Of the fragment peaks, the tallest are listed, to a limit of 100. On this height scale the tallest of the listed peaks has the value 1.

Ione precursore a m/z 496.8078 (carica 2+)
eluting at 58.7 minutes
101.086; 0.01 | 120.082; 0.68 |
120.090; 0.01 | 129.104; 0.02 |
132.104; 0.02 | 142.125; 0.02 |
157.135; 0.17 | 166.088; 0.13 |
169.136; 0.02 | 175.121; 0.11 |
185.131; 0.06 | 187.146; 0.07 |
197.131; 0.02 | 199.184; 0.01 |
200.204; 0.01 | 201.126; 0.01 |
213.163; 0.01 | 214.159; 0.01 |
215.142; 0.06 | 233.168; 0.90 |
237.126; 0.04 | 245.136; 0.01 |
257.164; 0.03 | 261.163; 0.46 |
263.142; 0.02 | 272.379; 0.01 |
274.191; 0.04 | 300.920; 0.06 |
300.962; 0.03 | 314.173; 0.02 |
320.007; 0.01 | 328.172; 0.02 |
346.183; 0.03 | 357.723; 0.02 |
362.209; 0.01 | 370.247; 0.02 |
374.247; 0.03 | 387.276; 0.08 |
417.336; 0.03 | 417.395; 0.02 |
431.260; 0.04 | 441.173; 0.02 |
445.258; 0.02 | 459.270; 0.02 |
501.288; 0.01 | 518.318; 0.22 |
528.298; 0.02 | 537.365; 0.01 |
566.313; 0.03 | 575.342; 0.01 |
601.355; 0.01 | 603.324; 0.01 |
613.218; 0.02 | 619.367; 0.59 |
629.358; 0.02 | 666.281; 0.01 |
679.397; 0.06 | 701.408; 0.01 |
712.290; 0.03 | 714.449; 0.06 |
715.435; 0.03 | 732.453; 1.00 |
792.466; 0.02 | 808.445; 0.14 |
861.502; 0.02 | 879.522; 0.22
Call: LFLTMIVR 99%
PTMs: none
Monoisotopic mass: 991.5889 Da
Share of listed intensity explained: 79%
Bonds covered: 7 of 7
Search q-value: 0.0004
Observed mass: 991.601 Da
Peak annotations: 120.082 imm. F, 175.121 y1, 187.146 int(LT-CO), 197.131 int(LT-H2O), 213.163 int(IV), 215.142 int(LT), 233.168 a2, 245.136 int(MI), 257.164 y2-NH3, 261.163 b2, 274.191 y2, 328.172 int(LTM-H2O), 346.183 int(LTM), 357.723 y6-H2O²⁺, 362.209 int(FLT), 370.247 y3-NH3, 374.247 b3, 387.276 y3, 431.260 y7-H2O²⁺, 459.270 int(LTMI), 501.288 y4-NH3, 518.318 y4, 601.355 y5-H2O, 619.367 y5, 701.408 b6-H2O, 732.453 y6, 879.522 y7

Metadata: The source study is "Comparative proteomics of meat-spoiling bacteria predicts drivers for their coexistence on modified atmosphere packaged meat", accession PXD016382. Conditions of this sample: material: bacterial cells; medium: meat simulation medium; time: exponential growth phase. Proteins were proteolysed with trypsin. The measurements used Q Exactive HF-X as the mass spectrometer and HCD for fragmentation.